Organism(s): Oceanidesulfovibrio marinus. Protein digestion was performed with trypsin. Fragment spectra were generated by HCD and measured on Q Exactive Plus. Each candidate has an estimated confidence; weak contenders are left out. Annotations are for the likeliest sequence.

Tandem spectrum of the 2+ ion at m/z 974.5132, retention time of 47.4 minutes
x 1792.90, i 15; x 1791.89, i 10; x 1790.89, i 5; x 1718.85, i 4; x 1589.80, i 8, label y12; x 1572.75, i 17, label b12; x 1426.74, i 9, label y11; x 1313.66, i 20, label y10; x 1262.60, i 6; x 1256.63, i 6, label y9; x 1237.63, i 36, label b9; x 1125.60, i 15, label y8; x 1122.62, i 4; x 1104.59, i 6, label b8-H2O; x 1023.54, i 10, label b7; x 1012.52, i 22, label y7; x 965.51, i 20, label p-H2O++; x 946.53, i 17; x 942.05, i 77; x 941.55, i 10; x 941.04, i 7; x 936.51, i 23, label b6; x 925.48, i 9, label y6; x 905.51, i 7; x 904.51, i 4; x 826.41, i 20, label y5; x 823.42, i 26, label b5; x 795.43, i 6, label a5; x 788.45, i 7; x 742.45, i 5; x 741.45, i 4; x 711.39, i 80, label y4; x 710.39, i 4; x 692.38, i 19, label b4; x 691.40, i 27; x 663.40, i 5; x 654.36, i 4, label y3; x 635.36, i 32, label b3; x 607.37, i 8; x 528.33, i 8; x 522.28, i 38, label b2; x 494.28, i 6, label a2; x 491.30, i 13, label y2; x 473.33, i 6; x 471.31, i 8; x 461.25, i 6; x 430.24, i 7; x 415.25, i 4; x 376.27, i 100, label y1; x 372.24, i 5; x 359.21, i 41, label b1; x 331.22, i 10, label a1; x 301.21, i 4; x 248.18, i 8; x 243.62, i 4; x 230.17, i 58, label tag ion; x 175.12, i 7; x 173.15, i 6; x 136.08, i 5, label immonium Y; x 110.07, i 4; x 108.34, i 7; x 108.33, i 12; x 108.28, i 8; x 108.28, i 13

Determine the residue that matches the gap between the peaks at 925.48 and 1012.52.
Delta = 87.04; match: serine (S) (residue mass 87.03).

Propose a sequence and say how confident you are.
(+229.16)-EYLGMLSVDGYDK(+229.16)
Est. probability: 0.99

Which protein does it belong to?
Sulfurtransferase TusA family protein (DQK91_16360, A0A6P1ZDI1), residues 65 to 77.

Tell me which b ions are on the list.
b1, b2, b3, b4, b5, b6, b7, b9 and b12.

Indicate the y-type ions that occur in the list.
y1, y2, y3, y4, y5, y6, y7, y8, y9, y10, y11 and y12.

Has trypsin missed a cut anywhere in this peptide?
The peptide contains none.